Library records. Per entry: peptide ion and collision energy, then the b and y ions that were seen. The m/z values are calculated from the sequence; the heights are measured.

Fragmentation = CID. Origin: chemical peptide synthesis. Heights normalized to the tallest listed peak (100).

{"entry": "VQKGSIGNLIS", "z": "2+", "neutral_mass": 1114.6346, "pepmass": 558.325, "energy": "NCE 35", "productMz": [219.134, 228.134, 332.218, 335.698, 356.229, 392.719, 413.251, 444.761, 446.261, 449.261, 500.283, 503.282, 505.803, 508.790, 613.367, 616.366, 670.388, 703.398, 760.420, 784.431, 888.515, 897.515, 1010.599], "height": [14, 27, 3, 1, 11, 18, 3, 3, 1, 59, 17, 14, 100, 13, 35, 8, 13, 3, 13, 18, 37, 63, 1], "label": ["y2", "b2", "y3", "b7++", "b3", "b8++", "b4", "y9++", "y4", "b9++", "b5", "y5", "b10++", "y10++", "b6", "y6", "b7", "y7", "y8", "b8", "y9", "b9", "b10"]}

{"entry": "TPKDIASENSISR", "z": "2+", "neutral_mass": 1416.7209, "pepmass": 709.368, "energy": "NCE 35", "productMz": [262.151, 327.203, 357.195, 442.230, 462.267, 555.314, 576.310, 610.318, 626.351, 658.844, 792.385, 842.425, 863.422, 976.506, 1091.533, 1156.584, 1219.628, 1243.616], "height": [2, 2, 1, 6, 3, 10, 9, 100, 8, 14, 20, 4, 32, 19, 25, 2, 4, 1], "label": ["y2", "b3", "b7++", "b4", "y4", "b5", "y5", "y11++", "b6", "y12++", "y7", "b8", "y8", "y9", "y10", "b11", "y11", "b12"]}

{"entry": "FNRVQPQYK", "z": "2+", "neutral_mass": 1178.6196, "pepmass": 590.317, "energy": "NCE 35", "productMz": [262.119, 310.176, 371.703, 418.220, 435.733, 438.235, 517.288, 535.287, 645.347, 663.346, 742.399, 762.414, 870.458, 918.516, 1033.521], "height": [2, 15, 1, 9, 8, 1, 31, 69, 100, 4, 3, 6, 44, 2, 22], "label": ["b2", "y2", "b6++", "b3", "b7++", "y3", "b4", "y4", "b5", "y5", "b6", "y6", "b7", "y7", "b8"]}

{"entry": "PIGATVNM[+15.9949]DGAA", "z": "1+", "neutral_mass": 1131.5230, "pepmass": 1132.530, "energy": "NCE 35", "productMz": [339.203, 440.250, 480.176, 539.319, 594.219, 653.362, 693.287, 794.335, 800.397, 865.372, 915.424, 922.393, 972.445, 1035.478, 1043.483], "height": [3, 4, 3, 17, 38, 17, 8, 20, 11, 13, 100, 46, 11, 2, 74], "label": ["b4", "b5", "y5", "b6", "y6", "b7", "y7", "y8", "b8", "y9", "b9", "y10", "b10", "y11", "b11"]}

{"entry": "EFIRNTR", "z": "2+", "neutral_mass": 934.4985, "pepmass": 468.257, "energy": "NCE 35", "productMz": [175.119, 276.167, 277.118, 330.201, 390.202, 403.735, 546.303, 660.346, 761.394], "height": [11, 7, 7, 5, 23, 100, 7, 5, 11], "label": ["y1", "y2", "b2", "y5++", "b3", "y6++", "b4", "b5", "b6"]}

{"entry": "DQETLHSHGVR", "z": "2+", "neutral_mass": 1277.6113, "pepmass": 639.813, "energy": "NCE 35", "productMz": [244.093, 274.187, 331.209, 346.683, 373.135, 403.225, 453.749, 468.268, 474.183, 503.223, 518.270, 552.757, 555.300, 582.299, 587.267, 692.359, 724.326, 805.443, 811.358, 906.490, 948.417, 1035.533, 1104.507], "height": [24, 5, 45, 5, 19, 2, 26, 43, 10, 5, 26, 10, 69, 79, 40, 100, 31, 31, 17, 29, 7, 19, 19], "label": ["b2", "y2", "y3", "y6++", "b3", "y7++", "y8++", "y4", "b4", "b9++", "y9++", "b10++", "y5", "y10++", "b5", "y6", "b6", "y7", "b7", "y8", "b8", "y9", "b10"]}

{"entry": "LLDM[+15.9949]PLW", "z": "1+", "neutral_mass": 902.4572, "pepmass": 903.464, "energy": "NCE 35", "productMz": [318.181, 342.202, 415.234, 489.238, 562.269, 586.291, 677.296, 699.375, 790.380], "height": [2, 9, 49, 40, 11, 16, 9, 100, 2], "label": ["y2", "b3", "y3", "b4", "y4", "b5", "y5", "b6", "y6"]}

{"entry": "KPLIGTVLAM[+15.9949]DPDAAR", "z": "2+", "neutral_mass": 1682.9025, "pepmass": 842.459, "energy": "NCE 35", "productMz": [317.193, 339.239, 411.776, 432.220, 452.323, 488.232, 509.345, 529.273, 537.766, 578.326, 610.392, 644.300, 673.343, 709.461, 729.885, 755.403, 778.411, 791.335, 822.545, 862.372, 893.582, 975.456, 1040.617, 1074.525, 1155.644, 1175.573, 1232.594, 1345.678, 1367.724, 1458.762, 1509.798, 1555.815], "height": [18, 4, 1, 1, 9, 1, 5, 100, 2, 1, 4, 8, 3, 14, 3, 2, 20, 8, 13, 13, 8, 20, 3, 10, 55, 6, 21, 11, 7, 5, 2, 2], "label": ["y3", "b3", "b8++", "y4", "b4", "y9++", "b5", "y5", "y10++", "b11++", "b6", "y6", "y13++", "b7", "y14++", "b15++", "y15++", "y7", "b8", "y8", "b9", "y9", "b10", "y10", "b11", "y11", "y12", "y13", "b13", "y14", "b15", "y15"]}

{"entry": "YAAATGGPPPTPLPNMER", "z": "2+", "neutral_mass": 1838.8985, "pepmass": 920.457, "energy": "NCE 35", "productMz": [304.162, 306.145, 377.182, 435.202, 478.230, 535.251, 549.245, 576.298, 592.273, 624.824, 646.298, 653.335, 681.845, 689.325, 732.369, 759.382, 767.888, 786.378, 803.406, 856.435, 883.431, 957.482, 984.479, 1054.535, 1151.588, 1194.615, 1248.641, 1291.668, 1305.662, 1362.683, 1405.711, 1463.731, 1534.768, 1536.752, 1665.794], "height": [2, 2, 2, 2, 3, 3, 1, 5, 12, 34, 60, 7, 2, 3, 18, 5, 19, 2, 18, 57, 1, 3, 20, 11, 30, 38, 100, 1, 30, 39, 3, 15, 2, 3, 10], "label": ["y2", "b3", "b4", "y3", "b5", "b6", "y4", "y10++", "b7", "y11++", "y5", "y12++", "y13++", "b8", "y14++", "y6", "y15++", "b9", "y16++", "y7", "b10", "y8", "b11", "y9", "y10", "b13", "y11", "b14", "y12", "y13", "b15", "y14", "y15", "b16", "b17"]}

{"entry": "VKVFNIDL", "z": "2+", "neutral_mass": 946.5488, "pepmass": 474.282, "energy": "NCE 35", "productMz": [228.171, 247.129, 294.679, 327.239, 351.221, 360.213, 408.734, 424.747, 474.307, 588.350, 621.324, 701.434, 720.393, 816.461, 848.488], "height": [80, 77, 2, 14, 2, 31, 51, 5, 4, 26, 19, 100, 95, 97, 6], "label": ["b2", "y2", "b5++", "b3", "b6++", "y3", "b7++", "y7++", "b4", "b5", "y5", "b6", "y6", "b7", "y7"]}

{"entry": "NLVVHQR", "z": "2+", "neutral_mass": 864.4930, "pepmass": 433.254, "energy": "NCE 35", "productMz": [175.119, 228.134, 270.156, 303.178, 319.690, 327.203, 376.232, 426.271, 440.236, 539.305, 563.330, 638.373, 691.389], "height": [3, 31, 2, 15, 34, 53, 13, 7, 32, 100, 9, 83, 3], "label": ["y1", "b2", "y4++", "y2", "y5++", "b3", "y6++", "b4", "y3", "y4", "b5", "y5", "b6"]}

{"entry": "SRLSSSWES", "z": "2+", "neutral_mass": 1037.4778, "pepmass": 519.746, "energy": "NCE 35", "productMz": [235.092, 244.140, 357.224, 402.704, 421.172, 444.257, 467.225, 476.230, 508.204, 531.289, 595.236, 618.321, 795.352, 804.400, 933.442], "height": [4, 3, 2, 8, 3, 8, 100, 2, 2, 4, 2, 7, 2, 21, 9], "label": ["y2", "b2", "b3", "b7++", "y3", "b4", "b8++", "y8++", "y4", "b5", "y5", "b6", "y7", "b7", "b8"]}

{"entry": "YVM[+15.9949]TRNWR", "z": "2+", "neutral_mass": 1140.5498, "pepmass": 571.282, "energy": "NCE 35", "productMz": [175.119, 263.139, 316.175, 361.198, 366.699, 391.187, 410.174, 440.216, 475.241, 484.226, 489.751, 511.222, 631.342, 667.323, 732.390, 781.366, 879.425, 967.445], "height": [33, 58, 17, 33, 17, 25, 58, 50, 100, 25, 42, 17, 17, 25, 8, 33, 25, 92], "label": ["y1", "b2", "y4++", "y2", "y5++", "b6++", "b3", "y6++", "y3", "b7++", "y7++", "b4", "y4", "b5", "y5", "b6", "y6", "b7"]}